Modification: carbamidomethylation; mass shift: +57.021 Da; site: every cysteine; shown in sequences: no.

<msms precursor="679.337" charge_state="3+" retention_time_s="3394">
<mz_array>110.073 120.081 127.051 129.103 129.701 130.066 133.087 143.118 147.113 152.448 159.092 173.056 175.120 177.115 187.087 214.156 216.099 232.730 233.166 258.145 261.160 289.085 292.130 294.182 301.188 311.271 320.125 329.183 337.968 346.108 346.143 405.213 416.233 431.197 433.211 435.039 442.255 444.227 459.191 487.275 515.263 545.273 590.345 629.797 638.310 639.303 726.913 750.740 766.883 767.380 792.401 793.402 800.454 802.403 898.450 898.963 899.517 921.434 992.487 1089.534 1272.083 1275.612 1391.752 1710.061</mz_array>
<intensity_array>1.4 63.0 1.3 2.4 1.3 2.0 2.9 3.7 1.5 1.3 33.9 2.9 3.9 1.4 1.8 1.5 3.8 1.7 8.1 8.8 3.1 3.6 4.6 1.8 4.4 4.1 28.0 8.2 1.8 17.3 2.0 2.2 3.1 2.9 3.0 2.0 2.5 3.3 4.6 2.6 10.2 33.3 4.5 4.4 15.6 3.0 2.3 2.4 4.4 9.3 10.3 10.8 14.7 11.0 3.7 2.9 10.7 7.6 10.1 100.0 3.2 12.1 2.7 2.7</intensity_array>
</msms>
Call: GDFLASGLWPAESDTWKR
P(correct): 99%
PTMs: none
Calculated mass: 2034.9799 Da
Matched intensity: 74%
Cleavages seen: 11 of 17
Organism: Homo sapiens
Neutral mass: 2034.989 Da
Residues the ladder does not order: G1-D2, S6-L8, S13-D14, T15-K17
Assignments: F immonium at 120.08, W immonium at 159.09, b2 at 173.06, y1 at 175.12, ASG internal at 216.10, FL-28 internal at 233.17, SGL internal at 258.15, FL internal at 261.16, a3 at 292.13, b3 at 320.13, LASG internal at 329.18, a4 at 405.21, TWK internal at 416.23, b4 at 433.21, SGLW internal at 444.23, y9^2+ at 545.27, y4 at 590.35, y10-17^2+ at 629.80, y10^2+ at 638.31, y13^2+ at 766.88, y6 at 792.40, y14-18^2+ at 793.40, y14^2+ at 802.40, y7 at 921.43, y8 at 992.49, y9 at 1089.53, y10 at 1275.61

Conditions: Species of origin: Homo sapiens. Fragmentation: HCD.